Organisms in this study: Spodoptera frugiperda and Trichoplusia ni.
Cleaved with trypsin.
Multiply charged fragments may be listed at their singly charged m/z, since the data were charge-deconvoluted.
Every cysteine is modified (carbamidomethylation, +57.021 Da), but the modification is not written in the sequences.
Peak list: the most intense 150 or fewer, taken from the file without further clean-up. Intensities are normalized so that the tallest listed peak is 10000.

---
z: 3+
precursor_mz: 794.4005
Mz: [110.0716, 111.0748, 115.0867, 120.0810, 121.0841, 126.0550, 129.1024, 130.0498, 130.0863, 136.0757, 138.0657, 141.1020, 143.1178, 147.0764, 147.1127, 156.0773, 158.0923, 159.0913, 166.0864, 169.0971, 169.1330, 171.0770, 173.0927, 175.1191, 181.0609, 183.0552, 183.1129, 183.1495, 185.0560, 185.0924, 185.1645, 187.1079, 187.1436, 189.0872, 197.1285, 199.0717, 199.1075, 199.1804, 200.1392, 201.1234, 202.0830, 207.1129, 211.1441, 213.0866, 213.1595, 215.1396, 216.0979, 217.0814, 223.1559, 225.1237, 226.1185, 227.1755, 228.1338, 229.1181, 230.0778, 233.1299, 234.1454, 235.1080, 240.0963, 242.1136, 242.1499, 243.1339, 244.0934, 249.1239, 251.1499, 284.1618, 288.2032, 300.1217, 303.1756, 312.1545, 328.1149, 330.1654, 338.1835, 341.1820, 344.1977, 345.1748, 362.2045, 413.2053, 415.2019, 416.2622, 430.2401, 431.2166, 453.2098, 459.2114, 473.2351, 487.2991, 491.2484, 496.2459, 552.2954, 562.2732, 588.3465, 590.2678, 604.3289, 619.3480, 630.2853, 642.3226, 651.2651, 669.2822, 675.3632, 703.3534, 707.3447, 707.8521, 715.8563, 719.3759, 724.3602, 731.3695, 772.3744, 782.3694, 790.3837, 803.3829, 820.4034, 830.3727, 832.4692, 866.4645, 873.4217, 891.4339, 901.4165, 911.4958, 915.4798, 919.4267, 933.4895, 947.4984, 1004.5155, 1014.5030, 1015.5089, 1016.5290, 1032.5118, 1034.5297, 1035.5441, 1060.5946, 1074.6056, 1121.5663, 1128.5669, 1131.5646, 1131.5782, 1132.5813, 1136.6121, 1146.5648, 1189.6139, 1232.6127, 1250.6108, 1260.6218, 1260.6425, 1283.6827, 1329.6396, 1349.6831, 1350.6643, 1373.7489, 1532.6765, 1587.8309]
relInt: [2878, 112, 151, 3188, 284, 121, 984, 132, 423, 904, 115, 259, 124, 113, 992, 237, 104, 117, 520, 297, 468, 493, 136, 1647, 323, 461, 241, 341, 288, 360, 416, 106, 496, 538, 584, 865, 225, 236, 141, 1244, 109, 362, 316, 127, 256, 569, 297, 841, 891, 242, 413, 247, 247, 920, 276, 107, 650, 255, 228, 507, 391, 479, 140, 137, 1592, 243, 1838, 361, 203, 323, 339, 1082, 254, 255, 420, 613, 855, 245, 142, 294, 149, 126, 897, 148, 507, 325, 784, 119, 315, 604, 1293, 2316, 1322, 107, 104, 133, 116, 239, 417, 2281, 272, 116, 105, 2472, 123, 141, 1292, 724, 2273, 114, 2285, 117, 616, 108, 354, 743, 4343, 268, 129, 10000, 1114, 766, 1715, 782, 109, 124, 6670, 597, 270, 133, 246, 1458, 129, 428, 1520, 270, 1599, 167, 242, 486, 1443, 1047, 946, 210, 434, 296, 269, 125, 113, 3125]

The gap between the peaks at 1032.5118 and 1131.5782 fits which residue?
The gap comes to 99.0664. The residue that fits is valine (V), residue mass 99.0684.

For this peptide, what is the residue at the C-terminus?
Lysine [K].

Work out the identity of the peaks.
110.0716 is imm(H) | 111.0748 is imm(H) M+1 | 129.1024 is y1-18 | 130.0863 is y1-17 | 147.1127 is y1 | 171.0770 is ST-18 internal | 173.0927 is y3-17^2+ | 183.1129 is LS-18 internal | 185.1645 is LV-28 internal | 187.1436 is TL-28 internal | 189.0872 is ST internal | 197.1285 is TL-18 internal | 199.0717 is SE-18 internal | 201.1234 is LS internal | 213.1595 is LV internal | 215.1396 is TL internal | 216.0979 is QS internal | 217.0814 is SE internal | 223.1559 is a2 | 225.1237 is EL-18 internal | 229.1181 is VE internal | 234.1454 is y2 | 243.1339 is EL internal | 251.1499 is b2 | 312.1545 is LSE-18 internal | 330.1654 is LSE internal | 338.1835 is b3 | 345.1748 is y3-17 | 362.2045 is y3 | 431.2166 is ESTL internal | 453.2098 is b4 | 459.2114 is TDLE internal | 473.2351 is y4-18 | 491.2484 is y4 | 562.2732 is a5 | 590.2678 is b5 | 604.3289 is y5 | 703.3534 is b6 | 715.8563 is b13-18^2+ | 772.3744 is b7-18 | 790.3837 is b7 | 803.3829 is y7-17 | 820.4034 is y7 | 891.4339 is a8 | 901.4165 is b8-18 | 915.4798 is y8-18 | 919.4267 is b8 | 933.4895 is y8 | 1004.5155 is a9 | 1014.5030 is b9-18 | 1015.5089 is b9-18 M+1 | 1016.5290 is y9-18 | 1032.5118 is b9 | 1034.5297 is y9 | 1121.5663 is y10 | 1131.5782 is b10 | 1132.5813 is b10 M+1 | 1250.6108 is y11 | 1260.6218 is b11 | 1329.6396 is b12-18 | 1349.6831 is y12

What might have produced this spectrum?
* HLSDHLSELVESTLTDLEQSK, 0.99

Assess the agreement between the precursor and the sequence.
The calculated m/z is 794.3992, so the error is +1.6 ppm.

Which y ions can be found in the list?
y1, y2, y3, y4, y5, y7, y8, y9, y10, y11 and y12.

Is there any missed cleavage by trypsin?
Missed cleavages: none.

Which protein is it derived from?
SFRICE_036725 (SFRICE_036725, A0A2H1WIV0, Spodoptera frugiperda), residues 6 to 26.